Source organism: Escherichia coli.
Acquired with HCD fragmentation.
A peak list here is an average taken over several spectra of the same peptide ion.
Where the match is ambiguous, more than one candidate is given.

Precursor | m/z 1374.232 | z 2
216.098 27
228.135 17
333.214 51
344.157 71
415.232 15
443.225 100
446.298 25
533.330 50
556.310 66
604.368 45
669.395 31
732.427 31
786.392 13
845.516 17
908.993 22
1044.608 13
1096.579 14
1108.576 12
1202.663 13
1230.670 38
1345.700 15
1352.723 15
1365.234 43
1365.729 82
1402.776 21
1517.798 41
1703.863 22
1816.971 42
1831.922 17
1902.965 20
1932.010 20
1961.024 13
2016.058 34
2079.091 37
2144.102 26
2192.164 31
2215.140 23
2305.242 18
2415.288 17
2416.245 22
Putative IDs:
  SQQVIIFDTTLRDGEQALQASLSVK (very strong, 99%)
Modified residues: none
Monoisotopic mass: 2746.4501 Da
Explained intensity: 92%
Species: Escherichia coli
Order not fixed by the main ion series: S1-Q2, T9-R12, G14-E15, S23-K25
Fragment assignments: 333.214 -> y3 +SVK; 446.298 -> y4 +L; 533.330 -> y5 +S; 604.368 -> y6 +A; 732.427 -> y7 +Q; 845.516 -> y8 +L; 1044.608 -> y10 +QA; 1230.670 -> y12 +GE; 1345.700 -> y13 +D; 1816.971 -> y17; 908.993 -> y17^2; 1932.010 -> y18 +D; 2079.091 -> y19 +F; 2192.164 -> y20 +I; 1096.579 -> y20^2; 2305.242 -> y21 +I; 1202.663 -> y22^2 +V; 216.098 -> b2 +SQ; 344.157 -> b3 +Q; 443.225 -> b4 +V; 556.310 -> b5 +I; 669.395 -> b6 +I; 1402.776 -> b12; 1517.798 -> b13 +D; 1703.863 -> b15 +GE; 1831.922 -> b16 +Q; 1902.965 -> b17 +A; 2016.058 -> b18 +L; 2144.102 -> b19 +Q; 2215.140 -> b20 +A; 415.232 -> a4; 1365.234 -> parent-18^2; 1365.729 -> parent-17^2; 228.135 -> int(QV)